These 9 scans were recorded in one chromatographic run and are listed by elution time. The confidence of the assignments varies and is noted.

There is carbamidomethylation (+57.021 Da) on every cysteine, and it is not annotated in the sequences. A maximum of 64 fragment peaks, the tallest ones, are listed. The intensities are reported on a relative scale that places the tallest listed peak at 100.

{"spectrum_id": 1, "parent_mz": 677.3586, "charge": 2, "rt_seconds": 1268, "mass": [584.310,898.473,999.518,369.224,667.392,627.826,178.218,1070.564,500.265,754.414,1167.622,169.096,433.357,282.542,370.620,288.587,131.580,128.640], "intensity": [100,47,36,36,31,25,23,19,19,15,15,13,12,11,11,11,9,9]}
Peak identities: no ion series assigned
Candidate peptides: none found

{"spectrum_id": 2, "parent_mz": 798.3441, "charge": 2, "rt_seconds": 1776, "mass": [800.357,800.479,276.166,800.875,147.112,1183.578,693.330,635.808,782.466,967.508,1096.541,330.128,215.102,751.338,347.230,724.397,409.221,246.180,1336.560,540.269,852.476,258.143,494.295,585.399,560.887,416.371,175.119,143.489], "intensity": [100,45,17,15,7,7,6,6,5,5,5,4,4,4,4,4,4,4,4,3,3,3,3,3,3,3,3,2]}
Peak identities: no ion series assigned
Candidate peptides: unidentified

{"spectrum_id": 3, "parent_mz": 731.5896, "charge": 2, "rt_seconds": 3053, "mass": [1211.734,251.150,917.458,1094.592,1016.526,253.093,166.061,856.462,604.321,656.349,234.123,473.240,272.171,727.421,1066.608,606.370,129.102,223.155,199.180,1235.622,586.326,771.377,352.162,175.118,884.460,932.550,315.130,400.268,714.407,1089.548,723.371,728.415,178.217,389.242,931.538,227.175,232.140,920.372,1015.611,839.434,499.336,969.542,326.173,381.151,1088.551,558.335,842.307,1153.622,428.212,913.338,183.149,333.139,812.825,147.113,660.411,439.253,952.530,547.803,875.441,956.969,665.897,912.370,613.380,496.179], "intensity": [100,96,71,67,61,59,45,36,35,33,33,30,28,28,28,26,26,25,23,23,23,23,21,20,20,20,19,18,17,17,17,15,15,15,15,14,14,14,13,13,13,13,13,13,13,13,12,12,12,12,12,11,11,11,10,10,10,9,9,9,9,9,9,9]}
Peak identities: no ion series assigned
Candidate peptides: unidentified

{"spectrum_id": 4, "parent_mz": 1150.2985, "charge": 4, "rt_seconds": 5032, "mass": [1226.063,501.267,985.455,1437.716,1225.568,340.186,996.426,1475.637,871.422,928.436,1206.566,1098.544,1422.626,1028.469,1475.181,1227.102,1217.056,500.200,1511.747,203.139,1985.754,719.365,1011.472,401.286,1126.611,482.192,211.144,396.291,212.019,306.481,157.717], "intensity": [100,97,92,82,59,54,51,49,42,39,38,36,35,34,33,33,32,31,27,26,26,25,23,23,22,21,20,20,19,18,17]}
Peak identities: no ion series assigned
Candidate peptides: no confident match

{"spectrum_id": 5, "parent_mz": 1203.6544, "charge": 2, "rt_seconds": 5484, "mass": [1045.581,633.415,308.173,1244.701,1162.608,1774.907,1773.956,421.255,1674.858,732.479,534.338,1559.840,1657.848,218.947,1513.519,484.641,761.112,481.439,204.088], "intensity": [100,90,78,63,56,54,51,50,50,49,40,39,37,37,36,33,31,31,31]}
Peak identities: y9 = 1045.581, y11 = 1244.701, y15 = 1674.858, b3 = 308.173, b4 = 421.255, b5 = 534.338, b6 = 633.415, b7 = 732.479, b11 = 1162.608, b15 = 1559.840
Candidate peptides:
  LGHILVVDEADKAPTNVTCILK - 90%

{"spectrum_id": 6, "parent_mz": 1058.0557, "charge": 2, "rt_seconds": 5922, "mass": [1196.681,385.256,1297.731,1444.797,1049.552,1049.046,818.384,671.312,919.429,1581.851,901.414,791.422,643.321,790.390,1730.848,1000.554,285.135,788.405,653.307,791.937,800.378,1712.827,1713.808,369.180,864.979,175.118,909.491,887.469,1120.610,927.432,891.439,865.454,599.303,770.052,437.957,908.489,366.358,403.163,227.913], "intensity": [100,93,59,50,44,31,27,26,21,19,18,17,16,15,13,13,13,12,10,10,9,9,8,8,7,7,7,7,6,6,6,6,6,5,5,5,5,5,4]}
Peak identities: y1 = 175.118, y3 = 385.256, y6 = 788.405, y7 = 887.469, y8 = 1000.554, y10 = 1196.681, y11 = 1297.731, y12 = 1444.797, y13 = 1581.851, y13++ = 791.422, y14++ = 864.979, y15++ = 908.489, b6 = 671.312, b7 = 818.384, b8 = 919.429, b15 = 1730.848, b4-H2O = 369.180, b6-H2O = 653.307, b7-H2O = 800.378, b8-H2O = 901.414, b15-H2O = 1712.827, b15-NH3 = 1713.808, a6 = 643.321, a7 = 790.390, a8 = 891.439, precursor-H2O++ = 1049.046, precursor-NH3++ = 1049.552, internal FH = 285.135
Candidate peptides:
  EGISFHFTPVLVCKDPIR - 99%

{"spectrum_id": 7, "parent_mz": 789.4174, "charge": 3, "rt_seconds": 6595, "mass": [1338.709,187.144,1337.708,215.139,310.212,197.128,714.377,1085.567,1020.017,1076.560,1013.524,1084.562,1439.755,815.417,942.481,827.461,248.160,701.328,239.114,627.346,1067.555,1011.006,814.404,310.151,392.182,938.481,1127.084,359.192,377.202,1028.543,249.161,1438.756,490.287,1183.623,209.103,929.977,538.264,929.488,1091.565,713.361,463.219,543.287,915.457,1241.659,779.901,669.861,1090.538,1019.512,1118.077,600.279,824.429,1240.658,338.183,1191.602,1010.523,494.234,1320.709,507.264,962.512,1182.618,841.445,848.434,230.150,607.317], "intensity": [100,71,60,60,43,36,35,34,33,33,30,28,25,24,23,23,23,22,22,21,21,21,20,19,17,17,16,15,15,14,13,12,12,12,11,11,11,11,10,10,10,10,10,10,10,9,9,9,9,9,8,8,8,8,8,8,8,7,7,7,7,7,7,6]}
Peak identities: y2 = 248.160, y3 = 377.202, y4 = 490.287, y5 = 627.346, y6 = 714.377, y7 = 827.461, y8 = 942.481, y9 = 1013.524, y9++ = 507.264, y10 = 1084.562, y11 = 1183.623, y12 = 1240.658, y13 = 1337.708, y14 = 1438.756, y19++ = 1019.512, b2 = 215.139, b9 = 1028.543, b11 = 1182.618, b18++ = 938.481, y2-H2O = 230.150, y3-H2O = 359.192, y15-NH3++ = 779.901, y16-NH3++ = 815.417, y19-NH3++ = 1011.006, y21-NH3++ = 1118.077, b2-H2O = 197.128, b3-H2O = 310.212, b9-H2O = 1010.523, b18-H2O++ = 929.488, a2 = 187.144, internal AH = 209.103, internal HT = 239.114, internal AHT = 310.151, internal LSH = 338.183, internal LYD = 392.182, internal YDIA = 463.219, y19++ M+1 = 1020.017, y10 M+1 = 1085.567, y12 M+1 = 1241.659, y13 M+1 = 1338.709, y14 M+1 = 1439.755
Candidate peptides:
  LTLYDIAHTPGVAADLSHIETK via the M+1 peak - 90%

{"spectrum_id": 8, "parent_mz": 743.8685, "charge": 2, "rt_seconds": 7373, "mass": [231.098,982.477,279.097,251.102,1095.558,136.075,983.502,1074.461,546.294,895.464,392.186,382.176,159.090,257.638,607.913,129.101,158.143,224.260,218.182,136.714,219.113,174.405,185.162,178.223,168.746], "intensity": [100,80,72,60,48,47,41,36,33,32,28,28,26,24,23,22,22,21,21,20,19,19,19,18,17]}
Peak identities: y5 = 546.294, y8 = 982.477, y9 = 1095.558, b2 = 279.097, b3 = 392.186, a2 = 251.102, Y immonium = 136.075, W immonium = 159.090
Candidate peptides:
  DYILSWYGNLSR - 90%

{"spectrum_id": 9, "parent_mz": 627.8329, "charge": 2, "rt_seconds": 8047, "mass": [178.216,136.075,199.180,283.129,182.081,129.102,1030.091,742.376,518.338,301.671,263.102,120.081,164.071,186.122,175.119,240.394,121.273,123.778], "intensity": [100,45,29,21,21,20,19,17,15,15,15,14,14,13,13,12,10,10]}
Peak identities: no ion series assigned
Candidate peptides: unassigned

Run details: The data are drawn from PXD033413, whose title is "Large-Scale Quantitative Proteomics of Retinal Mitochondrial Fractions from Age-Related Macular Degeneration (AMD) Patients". Biological source: Homo sapiens. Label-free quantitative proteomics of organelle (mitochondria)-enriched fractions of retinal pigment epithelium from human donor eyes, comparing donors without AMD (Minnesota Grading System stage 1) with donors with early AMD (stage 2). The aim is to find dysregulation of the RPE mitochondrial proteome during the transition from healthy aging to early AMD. Sample conditions: material: retinal pigment epithelium, organelle-enriched fraction; clinical group: no AMD (Minnesota Grading System stage 1). The proteins were cleaved with trypsin. Mass spectrometer used: Orbitrap Fusion Lumos.